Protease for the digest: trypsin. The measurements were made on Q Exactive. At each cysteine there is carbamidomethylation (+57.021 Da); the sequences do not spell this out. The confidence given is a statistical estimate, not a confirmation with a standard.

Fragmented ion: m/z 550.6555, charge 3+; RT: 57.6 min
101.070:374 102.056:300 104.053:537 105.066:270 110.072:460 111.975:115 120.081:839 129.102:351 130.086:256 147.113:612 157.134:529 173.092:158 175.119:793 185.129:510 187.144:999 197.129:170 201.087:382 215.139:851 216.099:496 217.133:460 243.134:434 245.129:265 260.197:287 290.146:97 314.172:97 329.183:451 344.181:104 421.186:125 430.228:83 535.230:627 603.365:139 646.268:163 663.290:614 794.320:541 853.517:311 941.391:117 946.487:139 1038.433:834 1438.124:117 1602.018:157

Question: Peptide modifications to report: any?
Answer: No, none to report.

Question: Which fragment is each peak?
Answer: y3^2+ = 187.144; y1 = 147.113; a2 = 157.134; b2 = 185.129; H immonium = 110.072; Q immonium = 101.070; y1-H2O = 129.102; y7 = 853.517; E immonium = 102.056; y2 = 260.197; y1-NH3 = 130.086; int ITE = 344.181; b3 = 314.172

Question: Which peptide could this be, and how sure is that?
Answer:
1. IAELEIQHITELIK (near certain)
Probable second peptide in the scan: TLSQLAPFMQNMDR (3+), giving y1 = 175.119; b2 = 215.139; y2 = 290.146; y3 = 421.186; b4 = 430.228; y4 = 535.230; y5 = 663.290